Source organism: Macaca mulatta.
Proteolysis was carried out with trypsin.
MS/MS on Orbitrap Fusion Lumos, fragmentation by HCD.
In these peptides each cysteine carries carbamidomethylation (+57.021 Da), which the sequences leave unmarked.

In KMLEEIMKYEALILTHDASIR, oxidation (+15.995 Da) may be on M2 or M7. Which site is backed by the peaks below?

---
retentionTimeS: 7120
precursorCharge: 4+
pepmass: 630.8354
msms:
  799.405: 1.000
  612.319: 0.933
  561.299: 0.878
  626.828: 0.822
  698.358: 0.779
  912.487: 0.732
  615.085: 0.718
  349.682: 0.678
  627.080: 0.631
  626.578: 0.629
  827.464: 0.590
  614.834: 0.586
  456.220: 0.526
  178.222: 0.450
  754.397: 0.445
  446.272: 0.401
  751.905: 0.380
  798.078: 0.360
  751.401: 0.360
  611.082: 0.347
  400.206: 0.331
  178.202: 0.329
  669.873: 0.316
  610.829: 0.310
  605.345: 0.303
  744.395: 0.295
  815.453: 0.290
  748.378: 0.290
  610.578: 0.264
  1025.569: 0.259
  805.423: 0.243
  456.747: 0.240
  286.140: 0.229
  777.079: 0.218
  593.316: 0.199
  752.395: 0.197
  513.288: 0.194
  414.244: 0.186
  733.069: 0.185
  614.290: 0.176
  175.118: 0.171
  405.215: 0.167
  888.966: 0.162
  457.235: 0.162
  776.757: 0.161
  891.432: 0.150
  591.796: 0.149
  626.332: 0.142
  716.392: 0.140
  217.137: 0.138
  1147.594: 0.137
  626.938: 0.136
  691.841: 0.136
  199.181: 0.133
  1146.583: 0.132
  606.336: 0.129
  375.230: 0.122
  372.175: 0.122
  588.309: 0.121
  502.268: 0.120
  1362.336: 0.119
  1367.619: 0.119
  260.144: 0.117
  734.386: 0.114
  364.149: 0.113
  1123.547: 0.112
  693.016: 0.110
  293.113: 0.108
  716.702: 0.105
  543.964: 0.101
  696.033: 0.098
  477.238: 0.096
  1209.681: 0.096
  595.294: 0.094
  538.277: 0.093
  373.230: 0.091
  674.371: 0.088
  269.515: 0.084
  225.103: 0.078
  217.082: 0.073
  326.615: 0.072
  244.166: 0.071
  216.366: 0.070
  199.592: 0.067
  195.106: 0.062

The modification sits at M7, so the peptide is KMLEEIM(ox)KYEALILTHDASIR. The signal assigned to b6 at 744.395, y19³⁺ at 754.397 and y15²⁺ at 888.966 is compatible with M7 and not with M2.

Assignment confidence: secure
Peak labels: 175.118 = y1, 375.230 = y3, 446.272 = y4, 561.299 = y5, 698.358 = y6, 349.682 = y6²⁺, 799.405 = y7, 400.206 = y7²⁺, 912.487 = y8, 456.747 = y8²⁺, 1025.569 = y9, 513.288 = y9²⁺, 1209.681 = y11, 605.345 = y11²⁺, 669.873 = y12²⁺, 751.401 = y13²⁺, 815.453 = y14²⁺, 543.964 = y14³⁺, 888.966 = y15²⁺, 716.702 = y18³⁺, 754.397 = y19³⁺, 798.078 = y20³⁺, 260.144 = b2, 373.230 = b3, 502.268 = b4, 744.395 = b6, 891.432 = b7, 591.796 = b9²⁺, 691.841 = b11²⁺, 748.378 = b12²⁺, 614.290 = b5-NH3, 614.834 = precursor-CH4SO⁴⁺, 626.332 = precursor-H2O⁴⁺, 626.578 = precursor-NH3⁴⁺, 293.113 = internal YE, 364.149 = internal YEA, 372.175 = internal LEE, 615.085 = precursor-CH4SO⁴⁺ isotope, 626.828 = precursor-NH3⁴⁺ isotope, 627.080 = precursor-NH3⁴⁺ 2nd isotope, 751.905 = y13²⁺ isotope